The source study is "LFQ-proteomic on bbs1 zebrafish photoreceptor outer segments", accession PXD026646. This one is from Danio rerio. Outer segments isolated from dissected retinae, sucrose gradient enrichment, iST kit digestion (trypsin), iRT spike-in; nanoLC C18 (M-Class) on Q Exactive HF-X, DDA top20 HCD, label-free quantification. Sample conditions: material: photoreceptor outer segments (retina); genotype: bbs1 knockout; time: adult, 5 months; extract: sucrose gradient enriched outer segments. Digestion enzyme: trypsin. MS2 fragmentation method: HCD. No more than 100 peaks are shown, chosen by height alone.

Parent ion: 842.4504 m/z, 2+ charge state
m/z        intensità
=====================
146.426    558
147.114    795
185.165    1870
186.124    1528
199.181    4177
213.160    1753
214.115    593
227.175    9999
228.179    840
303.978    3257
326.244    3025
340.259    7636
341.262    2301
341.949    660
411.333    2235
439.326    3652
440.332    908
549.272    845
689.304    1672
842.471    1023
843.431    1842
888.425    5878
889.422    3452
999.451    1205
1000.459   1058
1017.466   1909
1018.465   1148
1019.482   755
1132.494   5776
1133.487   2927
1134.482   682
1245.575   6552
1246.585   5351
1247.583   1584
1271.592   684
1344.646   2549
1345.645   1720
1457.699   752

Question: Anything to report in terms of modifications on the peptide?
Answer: No.

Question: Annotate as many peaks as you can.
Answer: 147.114 -> y1, 549.272 -> y4, 888.425 -> y7, 1017.466 -> y8, 1132.494 -> y9, 1245.575 -> y10, 1344.646 -> y11, 227.175 -> b2, 340.259 -> b3, 439.326 -> b4, 999.451 -> y8-H2O, 199.181 -> a2, 411.333 -> a4, 185.165 -> internal LV-CO, 213.160 -> internal LV, 326.244 -> internal LLV, 228.179 -> b2 iso1, 341.262 -> b3 iso1, 440.332 -> b4 iso1, 889.422 -> y7 iso1, 1000.459 -> y8-H2O iso1, 1018.465 -> y8 iso1, 1246.585 -> y10 iso1, 1247.583 -> y10 iso2, 1345.645 -> y11 iso1

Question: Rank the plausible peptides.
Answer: ILLVIDEPQNDWTK (firm)

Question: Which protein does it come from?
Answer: Synapsin-1 (syn2b, A0A0R4IJU5), residues 108 to 121.